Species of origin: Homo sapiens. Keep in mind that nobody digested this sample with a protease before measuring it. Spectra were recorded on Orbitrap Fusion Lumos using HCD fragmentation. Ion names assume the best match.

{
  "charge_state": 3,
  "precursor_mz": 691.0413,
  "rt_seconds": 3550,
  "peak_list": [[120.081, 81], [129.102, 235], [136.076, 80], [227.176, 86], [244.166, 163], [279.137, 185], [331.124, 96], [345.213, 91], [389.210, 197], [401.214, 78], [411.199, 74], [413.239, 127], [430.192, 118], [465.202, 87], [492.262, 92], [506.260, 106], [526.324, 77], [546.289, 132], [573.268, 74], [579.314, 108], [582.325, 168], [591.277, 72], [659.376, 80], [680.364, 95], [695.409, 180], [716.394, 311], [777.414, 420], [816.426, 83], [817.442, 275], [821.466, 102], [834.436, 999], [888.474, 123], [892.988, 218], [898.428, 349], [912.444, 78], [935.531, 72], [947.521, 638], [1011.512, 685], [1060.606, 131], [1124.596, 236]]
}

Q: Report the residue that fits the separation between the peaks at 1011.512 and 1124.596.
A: Observed difference: 113.084. Matching residue: leucine or isoleucine (L/I). Residue mass: 113.084.

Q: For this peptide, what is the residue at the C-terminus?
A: Lysine [K].

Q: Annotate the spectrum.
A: 129.10 is y1-H2O, 136.08 is imm(Y), 227.18 is internal LL, 244.17 is y2, 331.12 is internal SQD, 345.21 is y3, 389.21 is y7^2, 430.19 is b4, 506.26 is b9^2, 579.31 is y5, 582.33 is internal PKDQL, 680.36 is y6, 695.41 is internal PKDQLL, 777.41 is y7, 816.43 is y8-H2O, 821.47 is y15^2, 834.44 is y8, 898.43 is b8, 947.52 is y9, 1011.51 is b9, 1060.61 is y10, 1124.60 is b10

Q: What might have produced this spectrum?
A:
#1 VSQDPKDQLLLGPTYATPK	very strong

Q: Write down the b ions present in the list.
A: b4, b8, b9 and b10.